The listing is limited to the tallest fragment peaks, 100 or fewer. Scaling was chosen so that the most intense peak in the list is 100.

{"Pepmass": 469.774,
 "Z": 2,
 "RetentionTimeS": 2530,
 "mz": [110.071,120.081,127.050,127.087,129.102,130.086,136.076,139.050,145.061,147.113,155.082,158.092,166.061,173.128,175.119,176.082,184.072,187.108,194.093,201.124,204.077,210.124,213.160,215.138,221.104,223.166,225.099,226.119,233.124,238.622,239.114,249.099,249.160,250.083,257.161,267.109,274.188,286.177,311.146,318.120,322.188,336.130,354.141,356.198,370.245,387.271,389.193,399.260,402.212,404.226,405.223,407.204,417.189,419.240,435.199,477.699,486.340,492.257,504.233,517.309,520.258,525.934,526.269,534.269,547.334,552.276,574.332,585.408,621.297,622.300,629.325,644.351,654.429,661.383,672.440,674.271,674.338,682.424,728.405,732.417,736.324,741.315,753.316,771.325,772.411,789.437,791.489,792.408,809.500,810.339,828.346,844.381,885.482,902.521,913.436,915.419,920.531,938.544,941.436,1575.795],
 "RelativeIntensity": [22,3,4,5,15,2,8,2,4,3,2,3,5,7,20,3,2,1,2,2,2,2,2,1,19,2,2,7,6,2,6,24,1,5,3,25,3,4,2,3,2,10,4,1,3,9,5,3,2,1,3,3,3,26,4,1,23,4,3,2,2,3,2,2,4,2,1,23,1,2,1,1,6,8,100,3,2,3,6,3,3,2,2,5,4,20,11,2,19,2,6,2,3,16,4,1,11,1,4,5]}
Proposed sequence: EHSVVLVR (0.99)
Modifications: none | Molecular formula: C41H71N13O12 | Monoisotopic mass: 937.5345 Da | Bonds covered: 7 of 7 | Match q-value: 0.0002 | Observed mass: 937.533 Da | Termini: one end was not made by the enzyme | Order taken from the database: none
Assigned peaks: y1+ (175.119) | y2+ (274.188) | y3+ (387.271) | y4+ (486.340) | y5+ (585.408) | y6+ (672.440) | y7+ (809.500) | b2+ (267.109) | b3+ (354.141) | b5+ (552.276) | y1-NH3+ (158.092) | y2-NH3+ (257.161) | y3-NH3+ (370.245) | y6-H2O+ (654.429) | y7-H2O+ (791.489) | b2-H2O+ (249.099) | b3-H2O+ (336.130) | b4-H2O+ (435.199) | b5-H2O+ (534.269) | a2+ (239.114) | prec+ (938.544) | int. SV (187.108) | int. VL (213.160) | int. HS (225.099) | int. SVV (286.177) | int. SVVL (399.260) | Imm-H (110.071)

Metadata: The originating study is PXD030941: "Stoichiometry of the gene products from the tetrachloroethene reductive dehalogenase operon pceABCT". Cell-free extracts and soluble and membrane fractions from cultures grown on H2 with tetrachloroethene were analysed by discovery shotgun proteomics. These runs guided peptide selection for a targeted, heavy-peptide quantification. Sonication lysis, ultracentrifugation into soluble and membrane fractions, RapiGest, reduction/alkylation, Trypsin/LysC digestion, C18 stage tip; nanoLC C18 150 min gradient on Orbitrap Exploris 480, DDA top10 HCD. Protein cleavage by trypsin. The instrument was Orbitrap Exploris 480.